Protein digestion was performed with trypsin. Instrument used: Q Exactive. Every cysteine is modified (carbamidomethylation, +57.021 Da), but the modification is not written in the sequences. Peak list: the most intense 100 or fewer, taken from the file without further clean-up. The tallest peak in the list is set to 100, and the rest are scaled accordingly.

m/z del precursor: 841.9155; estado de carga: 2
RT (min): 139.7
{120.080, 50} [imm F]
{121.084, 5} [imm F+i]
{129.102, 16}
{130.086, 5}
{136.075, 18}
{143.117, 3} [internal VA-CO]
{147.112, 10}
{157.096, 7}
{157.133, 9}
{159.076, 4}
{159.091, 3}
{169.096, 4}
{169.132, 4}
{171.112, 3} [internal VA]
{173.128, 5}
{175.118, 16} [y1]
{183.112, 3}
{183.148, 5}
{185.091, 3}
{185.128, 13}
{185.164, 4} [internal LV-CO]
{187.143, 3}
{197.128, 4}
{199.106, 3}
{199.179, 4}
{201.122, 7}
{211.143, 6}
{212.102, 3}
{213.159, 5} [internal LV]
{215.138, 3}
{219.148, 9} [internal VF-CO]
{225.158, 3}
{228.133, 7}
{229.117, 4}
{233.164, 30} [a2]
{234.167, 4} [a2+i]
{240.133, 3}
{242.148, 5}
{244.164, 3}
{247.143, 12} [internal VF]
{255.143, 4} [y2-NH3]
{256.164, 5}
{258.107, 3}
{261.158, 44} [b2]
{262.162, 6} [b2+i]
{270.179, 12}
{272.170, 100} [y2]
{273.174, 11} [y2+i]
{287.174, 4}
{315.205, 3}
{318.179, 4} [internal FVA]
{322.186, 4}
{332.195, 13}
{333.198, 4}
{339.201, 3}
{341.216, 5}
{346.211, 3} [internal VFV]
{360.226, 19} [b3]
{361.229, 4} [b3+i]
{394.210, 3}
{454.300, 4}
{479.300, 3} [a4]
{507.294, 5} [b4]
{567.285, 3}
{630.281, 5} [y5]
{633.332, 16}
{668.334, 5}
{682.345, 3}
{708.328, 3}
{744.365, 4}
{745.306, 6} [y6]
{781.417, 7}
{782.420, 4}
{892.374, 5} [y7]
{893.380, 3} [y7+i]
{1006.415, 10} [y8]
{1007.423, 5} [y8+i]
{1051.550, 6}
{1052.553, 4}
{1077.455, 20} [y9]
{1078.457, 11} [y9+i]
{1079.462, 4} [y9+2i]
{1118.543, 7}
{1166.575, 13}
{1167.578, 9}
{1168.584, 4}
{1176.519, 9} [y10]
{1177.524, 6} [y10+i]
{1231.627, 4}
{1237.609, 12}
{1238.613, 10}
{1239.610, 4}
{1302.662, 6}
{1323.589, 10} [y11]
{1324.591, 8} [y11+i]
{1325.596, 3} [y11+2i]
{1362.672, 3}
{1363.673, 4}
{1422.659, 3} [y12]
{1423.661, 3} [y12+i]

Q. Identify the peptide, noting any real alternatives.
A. FLVFVANFDENDPR [0.99]
Likely interfering peptide: AIFLADGNVLTTGFSR (2+), giving 185.13 b2, 332.20 b3, 567.29 y5, 668.33 y6, 781.42 y7, 1051.55 y10, 1166.58 y11, 1237.61 y12